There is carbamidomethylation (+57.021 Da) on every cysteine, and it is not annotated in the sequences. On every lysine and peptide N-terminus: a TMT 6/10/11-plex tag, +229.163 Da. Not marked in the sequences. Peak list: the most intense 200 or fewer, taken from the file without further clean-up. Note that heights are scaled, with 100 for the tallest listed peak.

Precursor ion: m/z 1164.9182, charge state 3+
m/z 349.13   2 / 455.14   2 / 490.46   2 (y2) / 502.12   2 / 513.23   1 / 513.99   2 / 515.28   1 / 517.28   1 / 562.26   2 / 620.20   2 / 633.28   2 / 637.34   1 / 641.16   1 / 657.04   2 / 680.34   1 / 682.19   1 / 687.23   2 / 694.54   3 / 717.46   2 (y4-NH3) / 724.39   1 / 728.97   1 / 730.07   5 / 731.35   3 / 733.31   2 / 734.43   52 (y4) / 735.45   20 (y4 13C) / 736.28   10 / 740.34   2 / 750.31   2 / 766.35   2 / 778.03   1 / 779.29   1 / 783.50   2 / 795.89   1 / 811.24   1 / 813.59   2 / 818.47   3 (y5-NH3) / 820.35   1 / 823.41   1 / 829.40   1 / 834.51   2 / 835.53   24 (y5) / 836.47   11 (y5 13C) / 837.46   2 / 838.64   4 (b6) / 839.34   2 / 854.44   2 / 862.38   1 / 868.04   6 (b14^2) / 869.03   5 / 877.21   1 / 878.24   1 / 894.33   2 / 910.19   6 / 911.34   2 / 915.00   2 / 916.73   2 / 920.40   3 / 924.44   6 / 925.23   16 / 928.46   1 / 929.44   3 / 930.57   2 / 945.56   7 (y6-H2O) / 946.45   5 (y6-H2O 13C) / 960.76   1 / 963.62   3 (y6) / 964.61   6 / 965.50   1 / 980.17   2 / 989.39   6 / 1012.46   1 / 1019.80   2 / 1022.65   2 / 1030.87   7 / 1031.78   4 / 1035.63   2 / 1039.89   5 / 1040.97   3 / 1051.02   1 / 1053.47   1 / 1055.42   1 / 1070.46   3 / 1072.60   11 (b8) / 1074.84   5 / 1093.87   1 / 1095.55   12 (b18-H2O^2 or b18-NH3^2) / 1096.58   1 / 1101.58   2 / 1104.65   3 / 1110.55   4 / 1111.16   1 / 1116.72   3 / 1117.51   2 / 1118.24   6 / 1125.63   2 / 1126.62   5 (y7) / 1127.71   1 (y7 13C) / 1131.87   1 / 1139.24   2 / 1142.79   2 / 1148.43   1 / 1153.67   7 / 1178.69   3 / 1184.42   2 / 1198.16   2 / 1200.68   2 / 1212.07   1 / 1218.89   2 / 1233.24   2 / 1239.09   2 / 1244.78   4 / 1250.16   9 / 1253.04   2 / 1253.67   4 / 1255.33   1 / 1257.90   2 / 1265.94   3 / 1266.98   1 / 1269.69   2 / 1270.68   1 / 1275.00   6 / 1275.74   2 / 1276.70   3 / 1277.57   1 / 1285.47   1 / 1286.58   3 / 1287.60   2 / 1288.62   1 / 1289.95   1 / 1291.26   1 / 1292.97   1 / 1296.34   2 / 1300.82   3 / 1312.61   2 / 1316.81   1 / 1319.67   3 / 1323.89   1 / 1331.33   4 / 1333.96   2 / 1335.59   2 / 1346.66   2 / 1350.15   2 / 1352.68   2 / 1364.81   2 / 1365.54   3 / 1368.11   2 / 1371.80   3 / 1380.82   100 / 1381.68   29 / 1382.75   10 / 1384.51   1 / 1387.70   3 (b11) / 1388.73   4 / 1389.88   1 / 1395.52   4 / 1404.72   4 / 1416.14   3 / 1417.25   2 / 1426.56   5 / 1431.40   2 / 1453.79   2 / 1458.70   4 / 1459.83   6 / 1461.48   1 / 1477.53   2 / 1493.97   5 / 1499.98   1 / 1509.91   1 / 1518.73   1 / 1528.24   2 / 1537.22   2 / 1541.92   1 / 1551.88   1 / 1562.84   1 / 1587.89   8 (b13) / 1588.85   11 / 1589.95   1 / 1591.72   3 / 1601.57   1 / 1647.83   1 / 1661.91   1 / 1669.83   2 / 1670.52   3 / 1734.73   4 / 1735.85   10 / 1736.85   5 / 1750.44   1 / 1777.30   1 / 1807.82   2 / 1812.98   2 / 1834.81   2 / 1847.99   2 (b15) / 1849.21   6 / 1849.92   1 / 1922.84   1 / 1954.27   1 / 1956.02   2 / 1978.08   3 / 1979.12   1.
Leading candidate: GLNPLNAYSDLAEFLETECYQTPFNK [0.99]
Modifications: only the fixed ones; Monoisotopic mass: 3491.7325 Da; Explained intensity: 23%; Bond coverage: 11 of 25; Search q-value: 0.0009; From protein: Interferon-induced protein with tetratricopeptide repeats 3 (IFIT3, O14879); Residues: 325-350; Species: Homo sapiens; Measured neutral mass: 3491.733 Da; Residues the ladder does not order: G1-N6, A7-Y8, S9-L11, A12-E13, E16-C19, P23-F24, N25-K26

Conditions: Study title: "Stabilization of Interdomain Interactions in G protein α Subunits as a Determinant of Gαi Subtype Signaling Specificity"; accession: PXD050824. Origin (species): Homo sapiens. For digestion, trypsin was used. Acquisition details: instrument Orbitrap Fusion, fragmentation CID. MS2 resolution: low (0.5 m/z tolerance).